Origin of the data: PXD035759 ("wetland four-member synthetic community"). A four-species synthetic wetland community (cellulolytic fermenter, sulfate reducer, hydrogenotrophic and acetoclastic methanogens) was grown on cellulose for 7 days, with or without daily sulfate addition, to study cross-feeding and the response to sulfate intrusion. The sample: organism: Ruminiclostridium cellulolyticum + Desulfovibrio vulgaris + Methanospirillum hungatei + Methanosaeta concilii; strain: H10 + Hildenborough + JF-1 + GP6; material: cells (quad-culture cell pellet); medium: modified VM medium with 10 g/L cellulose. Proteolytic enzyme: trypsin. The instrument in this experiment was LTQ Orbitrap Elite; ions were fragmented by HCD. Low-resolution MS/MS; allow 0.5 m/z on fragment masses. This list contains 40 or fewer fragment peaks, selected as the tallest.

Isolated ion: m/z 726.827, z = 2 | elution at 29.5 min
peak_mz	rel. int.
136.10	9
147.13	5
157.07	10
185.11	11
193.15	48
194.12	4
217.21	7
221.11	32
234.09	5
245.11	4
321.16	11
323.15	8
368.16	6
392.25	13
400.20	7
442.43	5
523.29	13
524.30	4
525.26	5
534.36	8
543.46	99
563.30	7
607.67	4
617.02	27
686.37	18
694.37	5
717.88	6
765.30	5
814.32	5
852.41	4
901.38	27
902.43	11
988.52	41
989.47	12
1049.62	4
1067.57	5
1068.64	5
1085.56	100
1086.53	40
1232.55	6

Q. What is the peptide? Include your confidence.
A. GYFPSSQYMASSK - 99%

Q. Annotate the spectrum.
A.
  136.10 immonium Y
  147.13 y1
  193.15 a2
  217.21 y2-17
  221.11 b2
  234.09 y2
  321.16 y3
  368.16 b3
  392.25 y4
  523.29 y5
  543.46 y10^2
  617.02 y11^2
  686.37 y6
  717.88 precursor-18^2
  814.32 y7
  901.38 y8
  902.43 y8 isotope
  988.52 y9
  989.47 y9 isotope
  1067.57 y10-18
  1085.56 y10
  1086.53 y10 isotope
  1232.55 y11

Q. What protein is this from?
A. Endoglucanase A (celCCA, P17901, Ruminiclostridium cellulolyticum), residues 155 to 167.

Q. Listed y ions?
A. y1, y2, y3, y4, y5, y6, y7, y8, y9, y10 and y11.

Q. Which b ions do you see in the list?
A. b2 and b3.

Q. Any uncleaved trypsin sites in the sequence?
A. The peptide contains none.